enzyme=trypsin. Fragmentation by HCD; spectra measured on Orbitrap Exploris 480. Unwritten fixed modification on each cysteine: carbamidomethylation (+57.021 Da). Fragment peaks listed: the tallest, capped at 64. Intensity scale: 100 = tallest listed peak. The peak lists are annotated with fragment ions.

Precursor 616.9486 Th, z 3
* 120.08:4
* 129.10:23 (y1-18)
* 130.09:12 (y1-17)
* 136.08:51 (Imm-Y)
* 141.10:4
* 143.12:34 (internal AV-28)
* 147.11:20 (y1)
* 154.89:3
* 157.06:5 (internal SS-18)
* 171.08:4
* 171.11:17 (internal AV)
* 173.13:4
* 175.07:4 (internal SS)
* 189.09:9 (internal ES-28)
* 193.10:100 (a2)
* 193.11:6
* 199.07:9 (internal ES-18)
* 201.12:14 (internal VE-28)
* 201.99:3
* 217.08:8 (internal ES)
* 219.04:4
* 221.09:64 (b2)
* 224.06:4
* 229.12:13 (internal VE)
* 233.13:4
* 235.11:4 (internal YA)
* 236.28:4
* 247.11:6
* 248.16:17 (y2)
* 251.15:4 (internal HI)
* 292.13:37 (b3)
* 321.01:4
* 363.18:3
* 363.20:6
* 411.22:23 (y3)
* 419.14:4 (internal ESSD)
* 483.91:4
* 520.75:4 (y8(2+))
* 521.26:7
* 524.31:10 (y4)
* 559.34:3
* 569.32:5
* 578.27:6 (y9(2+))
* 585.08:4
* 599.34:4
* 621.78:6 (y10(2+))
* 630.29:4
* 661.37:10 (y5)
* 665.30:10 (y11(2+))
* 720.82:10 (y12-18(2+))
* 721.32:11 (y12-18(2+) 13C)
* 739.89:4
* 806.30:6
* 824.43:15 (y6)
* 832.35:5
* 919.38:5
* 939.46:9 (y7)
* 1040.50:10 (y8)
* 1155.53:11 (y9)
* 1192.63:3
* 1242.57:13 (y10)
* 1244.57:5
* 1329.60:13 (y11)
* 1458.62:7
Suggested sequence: GYAVESSDTDYHIYTK
Confidence: 99%
Mods: none
Mass error: +1.4 ppm
Share of listed intensity explained: 83%
Bonds covered: 13 of 15
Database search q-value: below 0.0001
Neutral mass: 1847.824 Da